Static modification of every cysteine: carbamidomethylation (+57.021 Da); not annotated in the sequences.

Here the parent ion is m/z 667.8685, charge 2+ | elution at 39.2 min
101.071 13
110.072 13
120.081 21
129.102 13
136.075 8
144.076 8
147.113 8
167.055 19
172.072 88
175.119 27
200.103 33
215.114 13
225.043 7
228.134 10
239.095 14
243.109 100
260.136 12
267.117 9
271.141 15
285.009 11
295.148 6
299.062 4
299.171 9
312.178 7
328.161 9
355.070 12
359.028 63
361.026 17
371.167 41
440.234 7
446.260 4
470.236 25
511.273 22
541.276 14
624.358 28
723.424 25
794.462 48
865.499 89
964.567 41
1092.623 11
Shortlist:
- (carb)-GAAQVAAVLAQHR - 99%
Modified residues: carbamylation on the N-terminus | Formula: C56H95N21O17 | Monoisotopic mass: 1333.7215 Da | Backbone bonds with an ion: 11 of 12 | Observed mass: 1333.722 Da | Residues whose order the peaks leave open: G1-A2
Identified fragments:
101.071: imm. Q
110.072: imm. H
144.076: a2
172.072: b2
175.119: y1
200.103: int. AQ
215.114: a3
228.134: int. QV
243.109: b3
271.141: int. AAQ
295.148: y2-NH3
299.171: int. AQV
312.178: y2
371.167: b4
440.234: y3
470.236: b5
511.273: y4
541.276: b6
624.358: y5
723.424: y6
794.462: y7
865.499: y8
964.567: y9
1092.623: y10

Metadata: Taxon: Homo sapiens. Recorded for this sample: material: lung tissue; clinical group: adjacent non-tumor lung; method: label-free LC-MS/MS, Q Exactive, basic reversed-phase fractionation; fraction: bRPLC fraction 04. Enzyme: trypsin. Tandem mass spectra were obtained by HCD.